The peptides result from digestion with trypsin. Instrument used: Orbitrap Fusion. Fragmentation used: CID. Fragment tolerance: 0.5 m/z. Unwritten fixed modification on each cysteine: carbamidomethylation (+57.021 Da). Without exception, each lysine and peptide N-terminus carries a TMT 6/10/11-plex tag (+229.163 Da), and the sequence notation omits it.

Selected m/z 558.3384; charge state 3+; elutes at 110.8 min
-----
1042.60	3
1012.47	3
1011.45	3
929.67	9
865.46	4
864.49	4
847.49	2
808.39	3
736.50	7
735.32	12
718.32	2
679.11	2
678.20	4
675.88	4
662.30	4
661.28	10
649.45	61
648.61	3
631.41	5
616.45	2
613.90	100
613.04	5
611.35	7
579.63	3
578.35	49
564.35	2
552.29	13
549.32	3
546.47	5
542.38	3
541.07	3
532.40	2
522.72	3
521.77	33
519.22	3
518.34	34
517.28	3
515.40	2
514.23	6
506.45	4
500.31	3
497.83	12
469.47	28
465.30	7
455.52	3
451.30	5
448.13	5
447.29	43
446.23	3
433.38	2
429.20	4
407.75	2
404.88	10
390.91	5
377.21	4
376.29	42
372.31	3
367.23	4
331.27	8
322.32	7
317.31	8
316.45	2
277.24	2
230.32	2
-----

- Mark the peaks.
  376.29 → y1+
447.29 → y2+
518.34 → y3+
631.41 → y4+
407.75 → b6++
929.67 → b7+
1042.60 → b8+
521.77 → b8++
578.35 → b9++
613.90 → b10++
649.45 → b11++
500.31 → y3-H2O+
552.29 → parent-H2O+++
377.21 → y1+ 13C
448.13 → y2+ 13C
519.22 → y3+ 13C

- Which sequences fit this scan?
  QAQSVADLLAAK (prob. 99%)

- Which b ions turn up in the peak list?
  b6, b7, b8, b9, b10 and b11.

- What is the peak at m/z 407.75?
  mz=407.75; ion=b6++; description=the first 6 residues (QAQSVA), charge 2+

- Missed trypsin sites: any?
  No missed sites.